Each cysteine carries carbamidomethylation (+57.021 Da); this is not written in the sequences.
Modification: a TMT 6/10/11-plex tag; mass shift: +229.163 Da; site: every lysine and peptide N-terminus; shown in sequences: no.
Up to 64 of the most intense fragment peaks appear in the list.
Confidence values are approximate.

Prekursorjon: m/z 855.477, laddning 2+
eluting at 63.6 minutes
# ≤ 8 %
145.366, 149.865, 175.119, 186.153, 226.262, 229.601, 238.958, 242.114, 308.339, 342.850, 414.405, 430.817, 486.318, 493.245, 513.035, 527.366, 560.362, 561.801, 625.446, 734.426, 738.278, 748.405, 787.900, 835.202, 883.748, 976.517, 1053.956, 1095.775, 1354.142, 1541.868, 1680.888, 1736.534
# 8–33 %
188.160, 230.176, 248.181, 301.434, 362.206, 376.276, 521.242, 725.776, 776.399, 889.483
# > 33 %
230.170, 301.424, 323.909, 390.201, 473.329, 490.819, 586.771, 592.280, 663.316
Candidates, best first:
* CMAALLSSSSPK, probability 99%
Modified residues: only the fixed ones | Elemental formula: C67[13C]8H130N16[15N]2O22S2 | Cleavages seen: 10 of 11 | Protein: TNF receptor-associated factor 3 (Traf3, Q60803) | Protein positions: 75-86 | Termini: one end was not made by the enzyme
Ions assigned: tag ion at 230.17; a(1) at 362.21; y(1) at 376.28; b(1) at 390.20; y(2) at 473.33; a(2) at 493.25; b(2) at 521.24; y(3) at 560.36; b(3) at 592.28; b(4) at 663.32; y(5) at 734.43; a(5) at 748.41; b(5) at 776.40; b(6) at 889.48; b(7) at 976.52

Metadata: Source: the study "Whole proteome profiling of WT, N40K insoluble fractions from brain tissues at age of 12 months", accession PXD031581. The material is from Mus musculus. The sample: run type: fraction series; material: hippocampus; time: 12 months of age; extract: RIPA-insoluble fraction (8 M urea, 2% SDS); tmt mix: wild type and N40K transgenic; fraction: 34. Enzymatic digestion was performed using trypsin. Which instrument and fragmentation? Q Exactive HF and HCD.